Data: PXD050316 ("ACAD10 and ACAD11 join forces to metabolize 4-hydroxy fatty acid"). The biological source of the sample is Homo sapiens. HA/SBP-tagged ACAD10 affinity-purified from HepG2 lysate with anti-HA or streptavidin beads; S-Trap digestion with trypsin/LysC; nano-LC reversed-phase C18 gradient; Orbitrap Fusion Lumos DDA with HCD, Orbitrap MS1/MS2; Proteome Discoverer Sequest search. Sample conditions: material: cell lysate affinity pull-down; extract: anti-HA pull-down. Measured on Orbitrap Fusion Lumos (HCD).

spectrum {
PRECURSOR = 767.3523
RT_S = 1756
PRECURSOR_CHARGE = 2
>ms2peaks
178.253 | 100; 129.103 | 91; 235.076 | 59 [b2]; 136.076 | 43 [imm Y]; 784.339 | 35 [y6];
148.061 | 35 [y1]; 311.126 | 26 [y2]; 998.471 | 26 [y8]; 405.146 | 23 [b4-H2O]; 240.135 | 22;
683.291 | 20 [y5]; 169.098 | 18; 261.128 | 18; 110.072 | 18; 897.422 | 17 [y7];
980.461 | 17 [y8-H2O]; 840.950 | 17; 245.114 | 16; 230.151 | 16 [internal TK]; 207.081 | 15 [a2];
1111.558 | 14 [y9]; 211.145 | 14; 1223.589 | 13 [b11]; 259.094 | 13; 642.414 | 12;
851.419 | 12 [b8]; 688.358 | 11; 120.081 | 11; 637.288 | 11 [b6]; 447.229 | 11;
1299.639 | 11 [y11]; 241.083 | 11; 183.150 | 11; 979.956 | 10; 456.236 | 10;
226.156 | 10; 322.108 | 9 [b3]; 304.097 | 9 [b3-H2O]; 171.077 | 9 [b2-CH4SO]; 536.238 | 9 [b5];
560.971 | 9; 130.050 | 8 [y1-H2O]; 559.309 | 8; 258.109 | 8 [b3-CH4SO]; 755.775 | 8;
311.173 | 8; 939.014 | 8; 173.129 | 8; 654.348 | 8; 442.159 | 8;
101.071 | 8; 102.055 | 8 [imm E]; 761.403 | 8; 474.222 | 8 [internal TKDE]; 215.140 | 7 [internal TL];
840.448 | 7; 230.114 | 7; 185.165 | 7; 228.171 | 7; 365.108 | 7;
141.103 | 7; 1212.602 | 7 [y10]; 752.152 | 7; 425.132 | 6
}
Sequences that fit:
1. M(+15.99)SSTLTLTKDEYE (confidence 0.99)
Theoretical neutral mass: 1532.6916 Da; Error: -1.0 ppm; Bonds covered: 9 of 12; Residues the ladder does not order: M1-S2, K9-E11